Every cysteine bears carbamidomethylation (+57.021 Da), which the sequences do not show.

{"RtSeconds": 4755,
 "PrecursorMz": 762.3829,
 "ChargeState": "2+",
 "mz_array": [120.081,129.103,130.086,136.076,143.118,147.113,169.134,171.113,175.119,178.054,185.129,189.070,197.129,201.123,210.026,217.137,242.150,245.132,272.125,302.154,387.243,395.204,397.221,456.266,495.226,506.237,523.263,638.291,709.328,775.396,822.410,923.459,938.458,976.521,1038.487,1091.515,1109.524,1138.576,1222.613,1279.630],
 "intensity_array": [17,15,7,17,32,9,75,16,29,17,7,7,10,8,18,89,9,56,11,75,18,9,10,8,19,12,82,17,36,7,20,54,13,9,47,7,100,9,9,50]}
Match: LMGIADTLADQGYR (prob. 99%)
Elemental formula: C65H106N18O22S | Monoisotopic mass: 1522.7450 Da | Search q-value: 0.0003 | Observed mass: 1522.751 Da | Residues whose order the peaks leave open: L1-M2, G12-Y13
Peak labels: imm(Y) = 136.076, int(GI-CO) = 143.118, int(GI) = 171.113, y1 = 175.119, int(IA) = 185.129, int(MG) = 189.070, a2 = 217.137, int(GIA) = 242.150, b2 = 245.132, b3 = 302.154, y3 = 395.204, y4-NH3 = 506.237, y4 = 523.263, y5 = 638.291, y6 = 709.328, y7 = 822.410, y8 = 923.459, y9 = 1038.487, y10-H2O = 1091.515, y10 = 1109.524, y11 = 1222.613, y12 = 1279.630

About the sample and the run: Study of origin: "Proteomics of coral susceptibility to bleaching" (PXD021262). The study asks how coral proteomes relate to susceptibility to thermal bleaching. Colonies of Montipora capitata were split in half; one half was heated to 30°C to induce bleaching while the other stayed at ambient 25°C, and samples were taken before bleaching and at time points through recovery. The sample was digested using trypsin. Instrument: Q Exactive (fragmentation by HCD).